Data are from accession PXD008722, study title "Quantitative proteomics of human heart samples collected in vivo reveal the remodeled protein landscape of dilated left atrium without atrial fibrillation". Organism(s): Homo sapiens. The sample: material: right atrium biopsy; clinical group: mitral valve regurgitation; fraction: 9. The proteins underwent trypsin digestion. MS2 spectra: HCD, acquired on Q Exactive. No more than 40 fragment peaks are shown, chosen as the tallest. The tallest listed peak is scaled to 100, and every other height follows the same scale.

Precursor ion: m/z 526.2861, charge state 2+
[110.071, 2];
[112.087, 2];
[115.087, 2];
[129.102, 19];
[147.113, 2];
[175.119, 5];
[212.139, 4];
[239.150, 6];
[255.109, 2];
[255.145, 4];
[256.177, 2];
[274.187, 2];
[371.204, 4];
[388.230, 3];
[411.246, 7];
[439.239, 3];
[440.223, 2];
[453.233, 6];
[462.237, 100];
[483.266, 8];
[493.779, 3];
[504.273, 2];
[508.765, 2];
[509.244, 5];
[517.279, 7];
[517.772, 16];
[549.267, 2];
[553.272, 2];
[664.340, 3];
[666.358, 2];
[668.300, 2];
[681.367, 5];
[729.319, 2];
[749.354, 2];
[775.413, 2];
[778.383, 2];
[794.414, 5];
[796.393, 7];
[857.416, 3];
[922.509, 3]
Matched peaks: {"y1 +K": 147.11, "y5": 681.37, "y6 +D": 796.39, "b2 +VR": 256.18, "b3 +D": 371.20, "b6 +W(kyn)ST": 749.35, "b7^2 +R": 453.23, "y1-18": 129.10, "y5-17": 664.34, "y6-18": 778.38, "b2-17": 239.15, "precursor-18^2": 517.28, "precursor-17^2": 517.77, "immonium R-17": 112.09}
Top candidate: VRDW(kyn)STRK
Match confidence: highly likely
Elemental formula: C44H74N16O14
Theoretical neutral mass: 1050.5570 Da
Explained intensity: 32%
Bond coverage: 4 of 7
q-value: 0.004
Protein: Scaffold protein ILK (ILK, Q13418)
Species: Homo sapiens
Residues whose order the peaks leave open: V1-R2, W4-T6